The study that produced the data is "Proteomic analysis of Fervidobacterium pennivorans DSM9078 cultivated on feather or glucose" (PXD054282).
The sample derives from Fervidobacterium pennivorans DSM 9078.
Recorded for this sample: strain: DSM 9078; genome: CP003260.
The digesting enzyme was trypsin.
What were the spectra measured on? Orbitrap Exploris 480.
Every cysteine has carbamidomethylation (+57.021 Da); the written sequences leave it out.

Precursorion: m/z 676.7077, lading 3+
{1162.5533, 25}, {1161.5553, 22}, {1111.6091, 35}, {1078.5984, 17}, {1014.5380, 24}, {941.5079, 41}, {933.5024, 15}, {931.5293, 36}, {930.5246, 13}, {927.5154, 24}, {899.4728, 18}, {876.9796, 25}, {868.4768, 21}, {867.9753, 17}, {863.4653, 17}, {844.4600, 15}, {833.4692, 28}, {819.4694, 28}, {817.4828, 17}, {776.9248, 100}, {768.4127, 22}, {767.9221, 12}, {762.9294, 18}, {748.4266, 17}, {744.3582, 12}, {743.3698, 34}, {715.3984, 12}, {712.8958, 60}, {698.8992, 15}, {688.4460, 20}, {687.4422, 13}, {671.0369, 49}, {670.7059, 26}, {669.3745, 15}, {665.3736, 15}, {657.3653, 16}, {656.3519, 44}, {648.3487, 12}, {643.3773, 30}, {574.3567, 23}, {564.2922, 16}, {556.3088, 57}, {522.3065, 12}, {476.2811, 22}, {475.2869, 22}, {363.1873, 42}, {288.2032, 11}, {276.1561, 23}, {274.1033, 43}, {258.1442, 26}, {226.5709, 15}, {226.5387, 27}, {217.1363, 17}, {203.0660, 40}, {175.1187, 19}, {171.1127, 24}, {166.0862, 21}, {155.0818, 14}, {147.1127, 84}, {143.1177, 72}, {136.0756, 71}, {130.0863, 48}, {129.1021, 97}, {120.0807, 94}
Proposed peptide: QRLESELRDLALQISEK
Est. probability: 99%
Mods: none | Chemical formula: C86H150N26O30 | Theoretical neutral mass: 2027.1011 Da | Matched intensity: 46% | Cleavages seen: 8 of 16 | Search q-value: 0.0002 | Source protein: DNA repair protein RecN (Ferpe_1128, H9UCI6) | Position in protein: 319-335 | Organism: Fervidobacterium pennivorans | Observed mass: 2027.101 Da | Residues whose order the peaks leave open: Q1-E6, L7-D9, L10-A11
Matched peaks: 147.11 [y1], 276.16 [y2], 363.19 [y3], 643.38 [y11^2], 743.37 [b6], 564.29 [b9^2], 656.35 [b11^2], 712.90 [b12^2], 776.92 [b13^2], 833.47 [b14^2], 876.98 [b15^2], 941.51 [b16^2], 129.10 [y1-H2O], 130.09 [y1-NH3], 258.14 [y2-H2O], 698.90 [y12-H2O^2], 863.47 [y15-H2O^2], 767.92 [b13-H2O^2], 768.41 [b13-NH3^2], 867.98 [b15-H2O^2], 868.48 [b15-NH3^2], 670.71 [parent-H2O^3], 671.04 [parent-NH3^3]
Probably co-isolated: SDAFNEIVTNLK (2+, m/z 675.85): 203.07 [b2], 274.10 [b3], 475.29 [y4], 574.36 [y5], 687.44 [y6], 930.52 [y8]